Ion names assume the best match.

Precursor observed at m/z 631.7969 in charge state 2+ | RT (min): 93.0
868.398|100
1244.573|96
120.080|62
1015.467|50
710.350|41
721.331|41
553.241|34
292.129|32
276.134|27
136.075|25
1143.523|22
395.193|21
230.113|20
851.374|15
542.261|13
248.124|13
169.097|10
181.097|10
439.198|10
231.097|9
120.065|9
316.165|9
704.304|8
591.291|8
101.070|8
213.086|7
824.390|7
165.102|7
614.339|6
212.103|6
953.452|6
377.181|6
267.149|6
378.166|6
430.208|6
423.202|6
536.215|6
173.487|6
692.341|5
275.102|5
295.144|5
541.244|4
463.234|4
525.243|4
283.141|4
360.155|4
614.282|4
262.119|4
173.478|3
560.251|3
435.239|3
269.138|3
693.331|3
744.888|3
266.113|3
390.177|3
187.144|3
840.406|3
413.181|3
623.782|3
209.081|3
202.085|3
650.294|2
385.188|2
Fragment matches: y1 +T 120.065; y2 +Q 248.124; y3 +F 395.193; y4 +F 542.261; y6 +PA 710.350; y7 +N 824.390; b2 +YQ 292.129; b3 +F 439.198; b4 +N 553.241; b5 +P 650.294; b6 +A 721.331; b7 +F 868.398; b8 +F 1015.467; b9 +Q 1143.523; y2-H2O 230.113; y2-NH3 231.097; y3-H2O 377.181; y3-NH3 378.166; y6-H2O 692.341; y6-NH3 693.331; y8-H2O 953.452; b2-NH3 275.102; b4-NH3 536.215; b6-NH3 704.304; b7-NH3 851.374; a4 525.243; a7 840.406; internal-PA 169.097; internal-NP 212.103; internal-FN 262.119; internal-FF-CO 267.149; internal-QF 276.134; internal-NPA 283.141; internal-FF 295.144; internal-PAF 316.165; internal-QFN 390.177; internal-FFQ 423.202; internal-FNPA 430.208; internal-PAFF 463.234; internal-PAFFQ 591.291; immonium Q 101.070; immonium F 120.080; immonium Y 136.075
Leading candidate: YQFNPAFFQT
Certainty: 0.99
Modifications: none; Calculated monoisotopic mass: 1261.5768 Da; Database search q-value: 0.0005; Source protein: Eukaryotic translation initiation factor 3 subunit K (EIF3K, Q9UBQ5); Precursor neutral mass: 1261.579 Da; Residues the ladder does not order: Y1-Q2

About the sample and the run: This sample is of Homo sapiens origin. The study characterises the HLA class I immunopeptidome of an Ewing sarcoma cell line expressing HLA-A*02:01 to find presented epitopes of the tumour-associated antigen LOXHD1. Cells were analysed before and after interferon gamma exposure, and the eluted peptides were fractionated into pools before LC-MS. Sample conditions: run type: fraction series; strain: SK-N-MC expressing HLA-A*02:01; material: cells; health: Ewing sarcoma; treatment: untreated; extract: HLA class I peptides (bb7.2 immunoprecipitation); fraction: 8. The samples were not digested with a protease. Measurements were performed with Orbitrap Fusion as the instrument.